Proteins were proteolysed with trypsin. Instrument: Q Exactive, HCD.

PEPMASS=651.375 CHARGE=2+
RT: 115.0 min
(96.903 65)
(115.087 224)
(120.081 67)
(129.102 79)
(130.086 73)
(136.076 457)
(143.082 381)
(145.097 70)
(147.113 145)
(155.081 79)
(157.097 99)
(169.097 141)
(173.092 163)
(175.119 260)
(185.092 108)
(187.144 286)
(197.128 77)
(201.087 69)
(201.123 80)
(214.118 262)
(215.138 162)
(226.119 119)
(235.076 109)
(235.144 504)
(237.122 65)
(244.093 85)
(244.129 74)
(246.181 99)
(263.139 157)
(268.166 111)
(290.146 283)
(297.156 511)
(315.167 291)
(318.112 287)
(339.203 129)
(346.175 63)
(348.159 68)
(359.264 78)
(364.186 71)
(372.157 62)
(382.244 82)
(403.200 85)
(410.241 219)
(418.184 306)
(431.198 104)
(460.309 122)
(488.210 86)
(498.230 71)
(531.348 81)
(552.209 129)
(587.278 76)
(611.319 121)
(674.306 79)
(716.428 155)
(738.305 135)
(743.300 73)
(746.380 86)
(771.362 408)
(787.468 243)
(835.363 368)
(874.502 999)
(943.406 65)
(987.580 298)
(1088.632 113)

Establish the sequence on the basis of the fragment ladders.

At charge 2+, a precursor m/z of 651.375 gives a neutral mass of 1300.735 Da.

Starting from water plus a proton (19.018), the y series reads from the C-terminus:
y1 147.113: +128.095 = K
y2 246.181: +99.068 = V
y3 359.264: +113.083 = L/I
y4 460.309: +101.045 = T
y5 531.348: +71.039 = A
y7 716.428: +185.080 = a gap that fits A + N, or G + Q (order open)
y8 787.468: +71.040 = A
y9 874.502: +87.034 = S
y10 987.580: +113.078 = L/I
y11 1088.632: +101.052 = T
From the last y ion to the whole peptide (MH+): 213.11 = a gap that fits G + R, or N + V (order open)

b ions read from the N-terminal end; the starting point is a proton (1.007):
b2 143.082: +142.075 = maybe A + A
b3 214.118: +71.036 = A
b4 315.167: +101.049 = T

The steps fix [gap 142.075]ATLSA[gap 185.080]ATLVK, where a mass stands for residues that they leave open. I and L are not distinguished.

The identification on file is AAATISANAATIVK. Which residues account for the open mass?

The gap of 142.075 is AA, calculated 142.074.
The gap of 185.080 is NA, calculated 185.080.
Its calculated mass is 1300.735 Da, and the precursor gives 1300.735.

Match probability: 99%
Assignments:
- y1, 147.113
- y2, 246.181
- y3, 359.264
- y4, 460.309
- y5, 531.348
- y7, 716.428
- y8, 787.468
- y9, 874.502
- y10, 987.580
- y11, 1088.632
- b2, 143.082
- b3, 214.118
- b4, 315.167
- y1-H2O, 129.102
- y1-NH3, 130.086
- b4-H2O, 297.156
- b5-H2O, 410.241
- a2, 115.087
- AAT-H2O internal, 226.119
- AAT internal, 244.129